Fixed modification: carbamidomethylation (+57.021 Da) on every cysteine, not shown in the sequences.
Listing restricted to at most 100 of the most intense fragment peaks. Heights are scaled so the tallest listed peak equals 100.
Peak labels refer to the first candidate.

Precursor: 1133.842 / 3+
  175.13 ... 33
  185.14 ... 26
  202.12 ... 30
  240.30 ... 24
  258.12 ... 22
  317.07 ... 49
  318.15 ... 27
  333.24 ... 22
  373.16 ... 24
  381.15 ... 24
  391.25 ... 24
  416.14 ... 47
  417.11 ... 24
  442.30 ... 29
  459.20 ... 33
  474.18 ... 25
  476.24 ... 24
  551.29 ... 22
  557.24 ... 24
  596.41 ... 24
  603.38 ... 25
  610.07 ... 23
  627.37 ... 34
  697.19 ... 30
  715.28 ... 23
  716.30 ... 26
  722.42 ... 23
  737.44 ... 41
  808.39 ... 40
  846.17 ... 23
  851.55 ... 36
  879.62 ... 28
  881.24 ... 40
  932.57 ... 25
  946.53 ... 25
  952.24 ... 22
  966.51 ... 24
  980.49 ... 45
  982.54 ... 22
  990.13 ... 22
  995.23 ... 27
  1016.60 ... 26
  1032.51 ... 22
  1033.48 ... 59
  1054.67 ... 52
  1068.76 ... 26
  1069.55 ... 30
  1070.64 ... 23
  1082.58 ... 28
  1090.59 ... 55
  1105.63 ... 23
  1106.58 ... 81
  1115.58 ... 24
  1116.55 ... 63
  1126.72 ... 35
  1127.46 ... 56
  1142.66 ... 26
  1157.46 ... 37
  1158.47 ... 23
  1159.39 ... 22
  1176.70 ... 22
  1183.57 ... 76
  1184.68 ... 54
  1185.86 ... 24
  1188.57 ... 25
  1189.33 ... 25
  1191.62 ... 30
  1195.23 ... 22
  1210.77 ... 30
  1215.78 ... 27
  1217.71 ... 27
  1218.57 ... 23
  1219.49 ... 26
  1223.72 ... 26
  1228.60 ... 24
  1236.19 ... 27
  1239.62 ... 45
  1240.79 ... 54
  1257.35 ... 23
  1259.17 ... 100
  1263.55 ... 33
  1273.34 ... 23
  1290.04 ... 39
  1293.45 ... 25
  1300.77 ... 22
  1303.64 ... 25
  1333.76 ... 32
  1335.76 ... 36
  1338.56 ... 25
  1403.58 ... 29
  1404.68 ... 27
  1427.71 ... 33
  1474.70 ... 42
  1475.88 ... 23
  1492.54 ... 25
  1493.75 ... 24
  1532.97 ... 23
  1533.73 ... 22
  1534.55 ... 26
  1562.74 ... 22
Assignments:
175.13,y1
851.55,y7
966.51,y8
1403.58,y12
1534.55,y13
881.24,y15^2+
1126.72,y20^2+
1239.62,y22^2+
1492.54,y26^2+
995.23,y26^3+
202.12,b2
317.07,b3
416.14,b4
1127.46,parent-H2O^3+
1404.68,y12 isotope
First choice: NSDVMDCVILDDGGFLLMANHDDYTNQIGR via the M+1 peak
Confidence in the match: possible
Other candidates: NSDVMDCVILDDGGFLLMAN[Deamidated]HDDYTNQIGR - unlikely

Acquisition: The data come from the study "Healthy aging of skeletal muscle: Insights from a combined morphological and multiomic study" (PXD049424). Organism(s): Homo sapiens. Conditions of this sample: material: skeletal muscle biopsy; clinical group: healthy (no neuromuscular disorder); extract: whole tissue protein lysate, tryptic digest. Peptides were generated by digestion with trypsin. Precursors were fragmented using HCD; instrument: Orbitrap Fusion Lumos. Fragments were measured at unit resolution, so match them within 0.5 m/z.